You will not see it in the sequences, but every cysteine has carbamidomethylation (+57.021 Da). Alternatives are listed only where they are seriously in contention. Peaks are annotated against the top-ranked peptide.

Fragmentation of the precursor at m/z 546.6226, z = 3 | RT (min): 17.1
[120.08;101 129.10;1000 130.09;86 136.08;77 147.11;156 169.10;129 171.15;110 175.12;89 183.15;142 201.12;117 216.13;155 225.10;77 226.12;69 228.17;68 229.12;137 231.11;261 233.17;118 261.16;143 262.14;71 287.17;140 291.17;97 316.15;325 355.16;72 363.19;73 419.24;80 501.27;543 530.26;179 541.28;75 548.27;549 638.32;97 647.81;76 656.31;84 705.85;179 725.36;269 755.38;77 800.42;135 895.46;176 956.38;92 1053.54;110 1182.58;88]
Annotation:
mz,ion
147.11,y1 +K
501.27,y4 +PQE
638.32,y5 +H
725.36,y6 +S
363.19,y6++
895.46,y8 +GI
1053.54,y10 +GT
1182.58,y11 +E
656.31,y12++ +E
705.85,y13++ +V
755.38,y14++ +V
228.17,b2 +KV
800.42,b8
129.10,y1-H2O
130.09,y1-NH3
647.81,y12-NH3++
355.16,internal PQE
Top candidate: KVVEEGTGISHPQEK 0.99
Calculated mass: 1636.8420 Da; Specificity: one end was not made by the enzyme; Residues whose order the peaks leave open: G6-T7, P12-E14

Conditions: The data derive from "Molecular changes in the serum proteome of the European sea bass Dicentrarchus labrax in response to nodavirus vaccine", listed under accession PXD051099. Species: Dicentrarchus labrax. Sample conditions: material: blood serum. Digestion protease: trypsin. The instrument used was Orbitrap Exploris 480.